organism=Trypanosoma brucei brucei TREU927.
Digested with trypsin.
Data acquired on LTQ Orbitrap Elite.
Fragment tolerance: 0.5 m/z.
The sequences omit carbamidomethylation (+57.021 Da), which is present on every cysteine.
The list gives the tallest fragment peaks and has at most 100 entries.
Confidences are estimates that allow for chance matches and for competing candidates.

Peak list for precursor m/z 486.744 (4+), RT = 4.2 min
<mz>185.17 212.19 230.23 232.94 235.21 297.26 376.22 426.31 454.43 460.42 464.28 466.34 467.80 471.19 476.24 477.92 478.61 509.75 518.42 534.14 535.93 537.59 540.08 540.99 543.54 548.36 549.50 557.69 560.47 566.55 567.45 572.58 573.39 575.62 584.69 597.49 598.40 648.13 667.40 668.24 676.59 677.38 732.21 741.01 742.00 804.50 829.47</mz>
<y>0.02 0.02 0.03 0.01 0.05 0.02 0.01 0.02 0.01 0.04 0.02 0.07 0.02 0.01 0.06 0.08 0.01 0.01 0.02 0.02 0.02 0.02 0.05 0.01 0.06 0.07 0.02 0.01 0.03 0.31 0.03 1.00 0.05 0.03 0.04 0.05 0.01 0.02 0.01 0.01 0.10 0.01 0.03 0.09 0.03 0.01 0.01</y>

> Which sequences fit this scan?
TKPHEGTGTSERDPYIR
Chance of being right: 0.99

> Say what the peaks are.
572.58  y15^3
566.55  y15-H2O^3
676.59  y12^2
741.01  y13^2
548.36  y4
597.49  y10^2
230.23  b2
297.26  b5^2
518.42  y8^2
549.50  y4 13C

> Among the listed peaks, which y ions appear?
y4, y8, y10, y12, y13 and y15.

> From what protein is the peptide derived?
Uncharacterized protein (Tb11.47.0024, Q387C7), residues 76 to 92.

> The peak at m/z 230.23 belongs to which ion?
m/z 230.23: b2, the first 2 residues (TK), charge 1+.